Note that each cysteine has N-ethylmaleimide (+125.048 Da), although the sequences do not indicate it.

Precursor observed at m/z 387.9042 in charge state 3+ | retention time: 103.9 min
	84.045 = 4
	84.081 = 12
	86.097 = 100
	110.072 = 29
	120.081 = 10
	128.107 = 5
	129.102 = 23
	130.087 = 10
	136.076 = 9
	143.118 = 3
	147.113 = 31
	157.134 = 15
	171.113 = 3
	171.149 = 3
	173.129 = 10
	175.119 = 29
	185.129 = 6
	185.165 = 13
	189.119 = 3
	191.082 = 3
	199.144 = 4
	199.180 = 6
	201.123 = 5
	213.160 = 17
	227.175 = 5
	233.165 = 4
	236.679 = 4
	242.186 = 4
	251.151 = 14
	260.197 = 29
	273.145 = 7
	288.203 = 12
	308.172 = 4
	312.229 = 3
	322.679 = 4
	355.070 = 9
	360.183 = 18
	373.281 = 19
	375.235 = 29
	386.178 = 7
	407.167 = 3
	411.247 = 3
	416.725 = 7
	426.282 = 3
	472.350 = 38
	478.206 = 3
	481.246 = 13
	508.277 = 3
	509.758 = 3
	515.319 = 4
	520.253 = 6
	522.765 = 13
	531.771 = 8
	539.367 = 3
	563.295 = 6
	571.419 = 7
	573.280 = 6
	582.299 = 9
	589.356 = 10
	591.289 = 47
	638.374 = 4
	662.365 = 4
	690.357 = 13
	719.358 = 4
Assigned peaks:
84.081	imm(K-NH3)
86.097	imm(L/I)
110.072	imm(H)
129.102	y1-H2O
130.087	y1-NH3
143.118	int(AV-CO)
147.113	y1
171.113	int(AV)
171.149	int(VV-CO)
185.165	int(VI-CO)
199.144	int(VV)
199.180	int(II-CO)
213.160	int(VI)
227.175	int(II)
236.679	y4++
242.186	y2-H2O
251.151	b2
260.197	y2
308.172	b3
312.229	int(VVI)
373.281	y3
407.167	int(HGPD)
472.350	y4
520.253	b5
563.295	a6
571.419	y5
573.280	b6-H2O
591.289	b6
662.365	a7
690.357	b7
Sequences that fit:
#1 LHGPDAVVIIK: very high, 99%
Calculated monoisotopic mass: 1160.6917 Da
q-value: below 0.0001
Precursor neutral mass: 1160.691 Da
Another precursor seems to contribute: NRDPVHLETLSIR, charge 4, m/z 388.22; its peaks: y1 175.119, y2 288.203, y3 375.235, b3 386.178, b5 582.299, b6 719.358

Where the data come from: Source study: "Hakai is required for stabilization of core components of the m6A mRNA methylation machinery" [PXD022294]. Origin (species): Drosophila melanogaster. Experimental condition: strain: S2R+; material: cells; genotype: control knockdown (lacZ dsRNA). The sample was digested using trypsin. Data were collected with HCD fragmentation on Q Exactive Plus.